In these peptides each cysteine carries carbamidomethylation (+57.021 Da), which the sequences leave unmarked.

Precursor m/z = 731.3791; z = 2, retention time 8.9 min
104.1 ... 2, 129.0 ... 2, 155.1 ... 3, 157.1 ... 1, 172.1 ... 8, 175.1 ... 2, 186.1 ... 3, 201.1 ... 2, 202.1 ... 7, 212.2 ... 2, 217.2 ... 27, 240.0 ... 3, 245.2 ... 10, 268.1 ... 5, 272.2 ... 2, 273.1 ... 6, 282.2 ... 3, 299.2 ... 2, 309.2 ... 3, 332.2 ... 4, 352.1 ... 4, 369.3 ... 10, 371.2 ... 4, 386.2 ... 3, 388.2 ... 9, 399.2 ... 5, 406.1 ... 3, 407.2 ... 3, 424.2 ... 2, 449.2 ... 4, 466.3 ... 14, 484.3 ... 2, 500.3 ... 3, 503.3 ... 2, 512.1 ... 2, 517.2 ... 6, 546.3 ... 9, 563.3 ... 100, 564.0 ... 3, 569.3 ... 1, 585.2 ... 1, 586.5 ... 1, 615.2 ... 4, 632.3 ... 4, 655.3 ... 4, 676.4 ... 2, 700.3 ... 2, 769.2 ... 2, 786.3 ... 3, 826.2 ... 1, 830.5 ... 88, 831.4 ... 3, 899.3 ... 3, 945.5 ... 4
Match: MISNADPGIPPPPR
P(correct): 0.99
Mods: none | Elemental formula: C64H104N18O19S | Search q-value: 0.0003 | Residues the ladder does not order: M1-I2, N4-A5, P7-G8
Peak annotations:
104.1 ... 2 ?, 129.0 ... 2 ?, 155.1 ... 3 ?, 157.1 ... 1 y1-H2O, 172.1 ... 8 ?, 175.1 ... 2 y1, 186.1 ... 3 ?, 201.1 ... 2 ?, 202.1 ... 7 ?, 212.2 ... 2 ?, 217.2 ... 27 a2, 240.0 ... 3 ?, 245.2 ... 10 b2, 268.1 ... 5 ?, 272.2 ... 2 y2, 273.1 ... 6 ?, 282.2 ... 3 ?, 299.2 ... 2 ?, 309.2 ... 3 ?, 332.2 ... 4 b3, 352.1 ... 4 y3-NH3, 369.3 ... 10 y3, 371.2 ... 4 ?, 386.2 ... 3 ?, 388.2 ... 9 ?, 399.2 ... 5 ?, 406.1 ... 3 ?, 407.2 ... 3 ?, 424.2 ... 2 ?, 449.2 ... 4 y4-NH3, 466.3 ... 14 y4, 484.3 ... 2 ?, 500.3 ... 3 b5-NH3, 503.3 ... 2 ?, 512.1 ... 2 ?, 517.2 ... 6 b5, 546.3 ... 9 y5-NH3, 563.3 ... 100 y5, 564.0 ... 3 ?, 569.3 ... 1 ?, 585.2 ... 1 ?, 586.5 ... 1 ?, 615.2 ... 4 b6-NH3, 632.3 ... 4 b6, 655.3 ... 4 ?, 676.4 ... 2 y6, 700.3 ... 2 ?, 769.2 ... 2 ?, 786.3 ... 3 b8, 826.2 ... 1 ?, 830.5 ... 88 y8, 831.4 ... 3 y8 iso1, 899.3 ... 3 b9, 945.5 ... 4 y9

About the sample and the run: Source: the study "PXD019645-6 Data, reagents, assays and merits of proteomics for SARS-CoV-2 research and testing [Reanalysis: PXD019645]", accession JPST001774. Proteins were subjected to digestion with trypsin. Analysis was carried out on Orbitrap Fusion Lumos. The fragment scans are low resolution (about ±0.5 m/z).